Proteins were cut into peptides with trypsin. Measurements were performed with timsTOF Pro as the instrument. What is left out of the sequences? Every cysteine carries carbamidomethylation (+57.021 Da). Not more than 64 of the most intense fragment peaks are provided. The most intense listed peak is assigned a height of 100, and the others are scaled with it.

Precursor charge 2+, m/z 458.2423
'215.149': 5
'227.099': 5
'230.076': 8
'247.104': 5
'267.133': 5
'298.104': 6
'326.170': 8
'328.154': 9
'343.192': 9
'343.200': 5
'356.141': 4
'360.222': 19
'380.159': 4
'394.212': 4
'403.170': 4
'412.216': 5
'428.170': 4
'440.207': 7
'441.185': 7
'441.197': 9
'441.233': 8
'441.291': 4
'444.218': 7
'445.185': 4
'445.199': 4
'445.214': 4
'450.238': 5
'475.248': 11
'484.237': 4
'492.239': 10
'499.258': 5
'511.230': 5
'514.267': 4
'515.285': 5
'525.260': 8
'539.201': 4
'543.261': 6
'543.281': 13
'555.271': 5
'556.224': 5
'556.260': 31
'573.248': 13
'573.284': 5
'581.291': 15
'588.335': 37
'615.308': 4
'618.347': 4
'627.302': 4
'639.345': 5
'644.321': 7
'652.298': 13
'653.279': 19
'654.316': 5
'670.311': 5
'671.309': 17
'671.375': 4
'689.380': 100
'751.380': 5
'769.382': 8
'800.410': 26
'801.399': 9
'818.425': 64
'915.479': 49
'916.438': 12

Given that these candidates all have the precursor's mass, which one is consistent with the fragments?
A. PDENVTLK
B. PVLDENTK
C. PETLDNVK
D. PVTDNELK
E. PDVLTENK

Selected: C, PETLDNVK.

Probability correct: 99%
Peak annotations: 360.222 (y3), 475.248 (y4), 588.335 (y5), 689.380 (y6), 818.425 (y7), 227.099 (b2), 328.154 (b3), 441.233 (b4), 556.260 (b5), 670.311 (b6), 769.382 (b7), 343.200 (y3-NH3), 671.375 (y6-H2O), 800.410 (y7-H2O), 801.399 (y7-NH3), 652.298 (b6-H2O), 653.279 (b6-NH3), 915.479 (p), 230.076 (int(DN))